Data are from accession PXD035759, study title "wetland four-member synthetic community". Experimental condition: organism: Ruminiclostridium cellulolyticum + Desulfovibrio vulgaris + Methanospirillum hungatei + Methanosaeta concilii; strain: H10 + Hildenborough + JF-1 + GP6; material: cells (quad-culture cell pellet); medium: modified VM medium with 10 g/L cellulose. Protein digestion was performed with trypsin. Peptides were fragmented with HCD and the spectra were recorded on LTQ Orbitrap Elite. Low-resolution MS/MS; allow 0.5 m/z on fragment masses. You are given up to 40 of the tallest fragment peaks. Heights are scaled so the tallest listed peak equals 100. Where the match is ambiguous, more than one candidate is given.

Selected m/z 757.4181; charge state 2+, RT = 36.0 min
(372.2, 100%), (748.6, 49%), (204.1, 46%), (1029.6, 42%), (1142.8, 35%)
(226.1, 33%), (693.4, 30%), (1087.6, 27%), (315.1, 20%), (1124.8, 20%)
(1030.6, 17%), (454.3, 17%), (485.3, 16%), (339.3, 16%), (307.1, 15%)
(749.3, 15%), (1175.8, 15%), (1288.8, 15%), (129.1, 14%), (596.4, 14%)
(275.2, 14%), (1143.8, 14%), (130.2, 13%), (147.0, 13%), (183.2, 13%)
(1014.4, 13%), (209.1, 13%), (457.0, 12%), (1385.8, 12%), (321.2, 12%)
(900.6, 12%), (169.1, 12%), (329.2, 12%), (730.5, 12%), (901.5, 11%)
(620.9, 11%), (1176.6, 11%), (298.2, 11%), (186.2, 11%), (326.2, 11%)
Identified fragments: y1 147.0; y2 204.1; y3 275.2; y4 372.2; y5 485.3; y11 1175.8; y12 1288.8; y13 1385.8; y13²⁺ 693.4; b2 226.1; b3 339.3; b4 454.3; b8 900.6; b9 1029.6; b10 1142.8; y1-H2O 129.1; y2-H2O 186.2; y6-H2O 596.4; b2-NH3 209.1; b3-H2O 321.2; precursor-H2O²⁺ 748.6; b9 M+1 1030.6; b10 M+1 1143.8; y11 M+1 1176.6
Best match: KPLDMTTLELPAGK [near certain]
Mods: none; Molecular formula: C67H116N16O21S; Calculated monoisotopic mass: 1512.8222 Da; Mass error: -0.3 ppm; Backbone bonds with an ion: 10 of 13; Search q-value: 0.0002; Taxon: Ruminiclostridium cellulolyticum; Neutral mass: 1512.822 Da